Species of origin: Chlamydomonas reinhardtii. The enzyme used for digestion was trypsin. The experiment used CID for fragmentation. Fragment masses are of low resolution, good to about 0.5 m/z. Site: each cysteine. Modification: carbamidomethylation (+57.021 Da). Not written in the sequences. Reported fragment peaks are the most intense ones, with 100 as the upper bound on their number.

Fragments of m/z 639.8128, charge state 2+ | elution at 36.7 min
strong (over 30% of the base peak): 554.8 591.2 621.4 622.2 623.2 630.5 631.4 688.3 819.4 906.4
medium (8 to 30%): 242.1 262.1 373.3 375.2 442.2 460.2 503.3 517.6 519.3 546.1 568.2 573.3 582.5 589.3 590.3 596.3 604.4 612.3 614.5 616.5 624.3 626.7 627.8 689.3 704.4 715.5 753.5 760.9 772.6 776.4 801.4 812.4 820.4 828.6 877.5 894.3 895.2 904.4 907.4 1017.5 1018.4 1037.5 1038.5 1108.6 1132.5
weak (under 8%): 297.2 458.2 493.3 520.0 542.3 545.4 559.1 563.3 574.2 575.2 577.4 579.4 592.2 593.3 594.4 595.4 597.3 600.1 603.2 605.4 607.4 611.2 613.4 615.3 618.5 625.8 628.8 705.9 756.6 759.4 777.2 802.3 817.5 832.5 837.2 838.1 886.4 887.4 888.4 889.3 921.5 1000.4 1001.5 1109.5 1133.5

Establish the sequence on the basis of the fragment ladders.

The precursor appears at m/z 639.8128 with charge 2+; its neutral mass is 1277.611 Da.

Beginning at water plus a proton (19.018), read the y ions from the C-terminus:
y2 262.1: +243.1 = a mass that would fit D + K/Q, or E + N, or G + W, or R + S
y3 375.2: +113.1 = L/I
y4 503.3: +128.1 = K/Q
y6 688.3: +185.0 = a mass that would fit A + N, or G + K/Q
y7 819.4: +131.1 = M
y8 906.4: +87.0 = S
y9 1037.5: +131.1 = M
y10 1108.6: +71.1 = A
The gap from the last y ion to the whole peptide (MH+) is 170.0, which corresponds to a mass that would fit A + V, or G + L/I

Stepping through the b ions from the N-terminus, beginning from a proton (1.007):
b 242.1: +241.1 = a mass that would fit K/Q + L/I
b 373.3: +131.2 = M
b 460.2: +86.9 = S
b 591.2: +131.0 = M
b 776.4: +185.2 = a mass that would fit A + N, or G + K/Q
b 904.4: +128.0 = K/Q
b 1017.5: +113.1 = L/I
b 1132.5: +115.0 = D
Step from the last b ion to MH+ less water: 128.1 = K/Q

Sequence with mass gaps: {170.0}AMSM{185.2}(K/Q)LD(K/Q). L = Leu or Ile.

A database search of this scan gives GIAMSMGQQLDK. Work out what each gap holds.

170.0: GI, 170.106 by calculation
185.2: GQ, 185.080 by calculation
Total: 1277.611 Da calculated, 1277.611 Da from the precursor.

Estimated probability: 0.99
Fragment assignments: 262.1 is y2 | 375.2 is y3 | 503.3 is y4 | 688.3 is y6 | 819.4 is y7 | 906.4 is y8 | 1037.5 is y9 | 519.3 is y9++ | 1108.6 is y10 | 554.8 is y10++ | 611.2 is y11++ | 242.1 is b3 | 373.3 is b4 | 460.2 is b5 | 591.2 is b6 | 776.4 is b8 | 904.4 is b9 | 1017.5 is b10 | 1132.5 is b11 | 888.4 is y8-H2O | 442.2 is b5-H2O | 573.3 is b6-H2O | 886.4 is b9-H2O | 1000.4 is b10-NH3 | 563.3 is a6 | 630.5 is precursor-H2O++ | 574.2 is b6-H2O M+1 | 592.2 is b6 M+1 | 689.3 is y6 M+1 | 777.2 is b8 M+1 | 820.4 is y7 M+1 | 907.4 is y8 M+1 | 1018.4 is b10 M+1 | 1038.5 is y9 M+1 | 1109.5 is y10 M+1 | 1133.5 is b11 M+1